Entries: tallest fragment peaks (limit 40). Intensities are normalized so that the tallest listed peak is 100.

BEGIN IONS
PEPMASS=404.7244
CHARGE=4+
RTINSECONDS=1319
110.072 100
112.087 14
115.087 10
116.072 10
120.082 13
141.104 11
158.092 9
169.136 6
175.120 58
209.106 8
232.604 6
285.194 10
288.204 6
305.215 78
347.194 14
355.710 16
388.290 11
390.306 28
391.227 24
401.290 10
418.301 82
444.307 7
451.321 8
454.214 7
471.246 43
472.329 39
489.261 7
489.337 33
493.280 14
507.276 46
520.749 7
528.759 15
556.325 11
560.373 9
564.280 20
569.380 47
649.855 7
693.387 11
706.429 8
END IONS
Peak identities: 175.120 y1 | 444.307 y3 | 355.710 y5^2 | 391.227 y6^2 | 471.246 y7^2 | 528.759 y8^2 | 564.280 y9^2 | 418.301 b1 | 489.337 b2 | 560.373 b3 | 158.092 y1-NH3 | 556.325 y4-NH3 | 693.387 y5-NH3 | 347.194 y5-NH3^2 | 390.306 a1 | 209.106 int(AH) | 110.072 immonium H | 112.087 immonium R-NH3 | 305.215 intact tag
Top candidate: [TMTpro]-LAADC[Carbamidomethyl]AHELRR [99%]
Formula: C61[13C]7H115N21[15N]2O20S
Cleavages seen: 8 of 10
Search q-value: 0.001
Protein's organism: Mus musculus
Neutral mass: 1614.868 Da
Order not fixed by the main ion series: H7-E8, L9-R10

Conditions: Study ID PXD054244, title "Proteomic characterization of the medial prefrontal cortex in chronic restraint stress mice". The sample was prepared from Mus musculus. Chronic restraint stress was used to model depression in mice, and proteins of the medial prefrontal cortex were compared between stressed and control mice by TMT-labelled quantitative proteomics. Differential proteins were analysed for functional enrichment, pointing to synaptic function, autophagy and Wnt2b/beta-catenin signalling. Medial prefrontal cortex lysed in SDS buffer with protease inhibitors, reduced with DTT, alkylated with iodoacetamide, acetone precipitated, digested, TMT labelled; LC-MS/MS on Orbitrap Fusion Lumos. Sample conditions: material: medial prefrontal cortex. Protease: trypsin. The peptides were measured on Orbitrap Fusion Lumos.